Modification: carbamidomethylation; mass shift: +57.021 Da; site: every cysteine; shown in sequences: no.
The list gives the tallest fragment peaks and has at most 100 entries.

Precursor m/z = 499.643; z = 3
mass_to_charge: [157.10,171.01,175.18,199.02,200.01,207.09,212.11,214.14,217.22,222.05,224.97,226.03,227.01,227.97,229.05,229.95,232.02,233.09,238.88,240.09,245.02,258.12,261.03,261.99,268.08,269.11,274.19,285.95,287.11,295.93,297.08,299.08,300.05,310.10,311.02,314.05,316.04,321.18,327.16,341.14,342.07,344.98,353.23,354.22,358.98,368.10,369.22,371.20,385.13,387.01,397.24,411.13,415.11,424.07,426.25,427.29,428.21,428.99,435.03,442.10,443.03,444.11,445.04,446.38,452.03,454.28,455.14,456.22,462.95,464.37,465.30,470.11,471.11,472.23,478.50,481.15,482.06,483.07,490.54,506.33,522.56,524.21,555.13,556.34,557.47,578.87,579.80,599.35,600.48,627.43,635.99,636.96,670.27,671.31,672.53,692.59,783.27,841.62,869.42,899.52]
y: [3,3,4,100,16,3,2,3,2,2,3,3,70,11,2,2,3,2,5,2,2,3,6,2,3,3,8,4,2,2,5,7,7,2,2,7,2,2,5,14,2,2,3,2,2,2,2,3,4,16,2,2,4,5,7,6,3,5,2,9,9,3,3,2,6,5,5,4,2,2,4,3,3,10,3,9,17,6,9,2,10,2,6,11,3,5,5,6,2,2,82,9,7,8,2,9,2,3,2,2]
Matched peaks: 199.02 -> a2; 635.99 -> y11++; 227.01 -> b2; 341.14 -> b3; 522.56 -> y9++; 692.59 -> y12++; 599.35 -> y5; 454.28 -> b4; 600.48 -> y5 M+1
Plausible peptides: {"LLNISQTKPILEK": 0.99}
Mods: none | Elemental formula: C68H121N17O20 | Calculated monoisotopic mass: 1495.8974 Da | Intensity explained: 43% | Bonds covered: 5 of 12 | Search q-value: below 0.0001 | From protein: Mannosyl-D-glycerate transport/metabolism system repressor MngR (mngR, P13669) | Position in protein: 192-204 | Protein's organism: Escherichia coli | Precursor neutral mass: 1495.907 Da | Order taken from the database: S5-K8, P9-K13

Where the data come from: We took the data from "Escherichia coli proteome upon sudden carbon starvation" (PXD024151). This one is from Escherichia coli. The study compares the proteome of Escherichia coli in exponential growth in LB with cells that were suddenly shifted to carbon-free M9 salts for 4 hours. Each condition has two biological replicates, analysed label-free. Sample details: material: cells. Digested with trypsin. Data were collected with CID fragmentation on LTQ Orbitrap Elite. Expect fragment mass errors of up to 0.5 m/z.